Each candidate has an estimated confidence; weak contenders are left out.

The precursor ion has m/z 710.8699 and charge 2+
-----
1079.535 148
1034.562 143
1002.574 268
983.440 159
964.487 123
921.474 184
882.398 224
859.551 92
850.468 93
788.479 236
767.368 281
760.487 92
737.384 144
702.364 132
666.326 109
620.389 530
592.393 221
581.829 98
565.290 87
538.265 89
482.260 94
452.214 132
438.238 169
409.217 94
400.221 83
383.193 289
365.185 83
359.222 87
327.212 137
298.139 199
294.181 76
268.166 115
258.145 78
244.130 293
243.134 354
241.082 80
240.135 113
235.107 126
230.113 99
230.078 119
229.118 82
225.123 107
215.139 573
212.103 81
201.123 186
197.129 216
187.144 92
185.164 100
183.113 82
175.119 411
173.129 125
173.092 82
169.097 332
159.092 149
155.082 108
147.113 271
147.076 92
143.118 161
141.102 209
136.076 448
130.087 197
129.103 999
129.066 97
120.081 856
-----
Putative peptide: EEKLEQVLSSMK (prob. 0.90)
Calculated monoisotopic mass: 1419.7279 Da | Mass error: -1.9 ppm | Bonds covered: 6 of 11 | Stretches of unproven order: E5-L8, S10-M11
What each peak is:
* 147.113 = y1
* 365.185 = y3
* 452.214 = y4
* 921.474 = y8
* 1034.562 = y9
* 581.829 = y10(2+)
* 129.103 = y1-H2O
* 130.087 = y1-NH3
* 241.082 = b2-H2O
* 482.260 = b4-H2O
* 702.364 = precursor-NH3(2+)

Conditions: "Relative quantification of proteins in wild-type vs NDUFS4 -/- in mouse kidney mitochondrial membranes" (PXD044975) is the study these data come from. Source species: Mus musculus. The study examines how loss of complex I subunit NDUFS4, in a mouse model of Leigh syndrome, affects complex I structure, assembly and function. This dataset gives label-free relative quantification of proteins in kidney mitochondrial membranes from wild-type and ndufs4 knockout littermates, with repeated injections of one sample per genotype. Digest: trypsin. Spectra from Q Exactive HF, fragmentation method HCD.